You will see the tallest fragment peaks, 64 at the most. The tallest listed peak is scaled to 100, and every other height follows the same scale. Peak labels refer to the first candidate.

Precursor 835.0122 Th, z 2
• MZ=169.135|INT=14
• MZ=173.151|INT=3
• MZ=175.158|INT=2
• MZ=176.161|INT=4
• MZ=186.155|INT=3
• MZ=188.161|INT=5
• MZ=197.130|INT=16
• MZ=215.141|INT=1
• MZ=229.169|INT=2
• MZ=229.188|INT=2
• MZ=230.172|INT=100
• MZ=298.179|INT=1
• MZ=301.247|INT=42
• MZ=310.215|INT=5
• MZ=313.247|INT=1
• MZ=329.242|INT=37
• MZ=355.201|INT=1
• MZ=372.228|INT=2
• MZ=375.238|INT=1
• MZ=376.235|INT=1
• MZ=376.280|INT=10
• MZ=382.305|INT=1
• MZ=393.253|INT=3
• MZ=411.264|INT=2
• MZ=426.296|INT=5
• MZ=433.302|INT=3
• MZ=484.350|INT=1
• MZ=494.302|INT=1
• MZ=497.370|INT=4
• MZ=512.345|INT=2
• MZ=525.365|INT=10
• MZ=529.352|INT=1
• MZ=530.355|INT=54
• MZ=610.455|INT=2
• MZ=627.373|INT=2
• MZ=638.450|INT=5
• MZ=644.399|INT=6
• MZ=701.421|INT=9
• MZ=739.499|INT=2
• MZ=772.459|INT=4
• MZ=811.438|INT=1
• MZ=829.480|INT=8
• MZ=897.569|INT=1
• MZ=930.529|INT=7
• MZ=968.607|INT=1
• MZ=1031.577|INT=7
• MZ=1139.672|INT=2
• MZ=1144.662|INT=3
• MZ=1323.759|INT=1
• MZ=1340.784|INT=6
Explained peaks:
230.172  cleaved tag
530.355  y(3)+
301.247  a(1)+
329.242  b(1)+
197.130  PV internal
169.135  PV-CO internal
376.280  y(1)+
525.365  b(3)+
701.421  y(5)+
829.480  y(7)+
1031.577  y(9)+
930.529  y(8)+
1340.784  y(12)+
644.399  y(4)+
638.450  b(4)+
426.296  b(2)+
310.215  PVI internal
497.370  a(3)+
772.459  y(6)+
433.302  y(2)+
1144.662  y(10)+
610.455  a(4)+
411.264  PVIT internal
627.373  y(4)-NH3+
739.499  b(5)+
512.345  y(3)-H2O+
1139.672  b(10)+
897.569  b(7)+
215.141  IT internal
1323.759  y(12)-NH3+
968.607  b(8)+
Interpretation: [+229.1629]-VPVITTGAGNPGK[+229.1629] (prob. 99%)
Chemical formula: C69[13C]8H131N17[15N]2O21; Theoretical neutral mass: 1667.9976 Da; Matched intensity: 91%; Bonds covered: 12 of 12; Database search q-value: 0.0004; Protein's organism: Desulfitobacterium hafniense; Precursor neutral mass: 1668.010 Da

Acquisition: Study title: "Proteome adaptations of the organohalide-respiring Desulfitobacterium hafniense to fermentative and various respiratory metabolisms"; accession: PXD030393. Biological source: Desulfitobacterium hafniense DCB-2. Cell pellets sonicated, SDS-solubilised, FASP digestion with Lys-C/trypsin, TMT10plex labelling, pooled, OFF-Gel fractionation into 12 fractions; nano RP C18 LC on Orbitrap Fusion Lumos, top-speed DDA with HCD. The digest was prepared with trypsin. Spectra from Orbitrap Fusion Lumos, fragmentation method HCD.